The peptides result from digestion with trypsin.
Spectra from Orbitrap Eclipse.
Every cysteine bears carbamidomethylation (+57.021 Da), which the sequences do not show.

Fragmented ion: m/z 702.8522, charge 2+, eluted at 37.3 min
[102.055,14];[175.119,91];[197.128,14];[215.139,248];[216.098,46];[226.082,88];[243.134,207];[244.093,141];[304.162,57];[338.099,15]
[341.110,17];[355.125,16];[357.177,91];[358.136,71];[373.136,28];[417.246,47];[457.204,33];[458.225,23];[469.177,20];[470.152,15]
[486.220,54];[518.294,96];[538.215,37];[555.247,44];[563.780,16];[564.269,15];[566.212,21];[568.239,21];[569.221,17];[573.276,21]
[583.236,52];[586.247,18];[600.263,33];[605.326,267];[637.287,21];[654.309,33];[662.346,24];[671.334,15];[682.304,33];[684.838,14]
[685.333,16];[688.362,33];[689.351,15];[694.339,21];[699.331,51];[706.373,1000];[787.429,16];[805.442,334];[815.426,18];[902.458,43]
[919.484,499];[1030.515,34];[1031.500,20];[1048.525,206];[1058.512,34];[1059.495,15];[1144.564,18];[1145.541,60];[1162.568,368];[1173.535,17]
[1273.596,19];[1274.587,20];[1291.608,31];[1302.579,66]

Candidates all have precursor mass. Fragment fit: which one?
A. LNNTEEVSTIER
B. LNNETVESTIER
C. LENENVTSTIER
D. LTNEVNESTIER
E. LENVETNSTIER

Option: C; peptide: LENENVTSTIER. The counts of b and y ions that match are 6 for A, 7 for B, 16 for C, 9 for D and 10 for E.

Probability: 99%
Peaks accounted for: 175.119 y1 | 304.162 y2 | 417.246 y3 | 518.294 y4 | 605.326 y5 | 706.373 y6 | 805.442 y7 | 919.484 y8 | 1048.525 y9 | 1162.568 y10 | 1291.608 y11 | 243.134 b2 | 357.177 b3 | 486.220 b4 | 600.263 b5 | 699.331 b6 | 688.362 y6-H2O | 689.351 y6-NH3 | 787.429 y7-H2O | 902.458 y8-NH3 | 1030.515 y9-H2O | 1031.500 y9-NH3 | 1144.564 y10-H2O | 1145.541 y10-NH3 | 573.276 y10-NH3^2 | 1273.596 y11-H2O | 1274.587 y11-NH3 | 583.236 b5-NH3 | 682.304 b6-NH3 | 215.139 a2 | 458.225 a4 | 671.334 a6 | 694.339 precursor-NH3^2 | 216.098 int. EN-CO | 226.082 int. EN-H2O | 244.093 int. EN | 355.125 int. ENE-H2O | 358.136 int. NEN | 373.136 int. ENE | 457.204 int. NENV | 102.055 Imm-E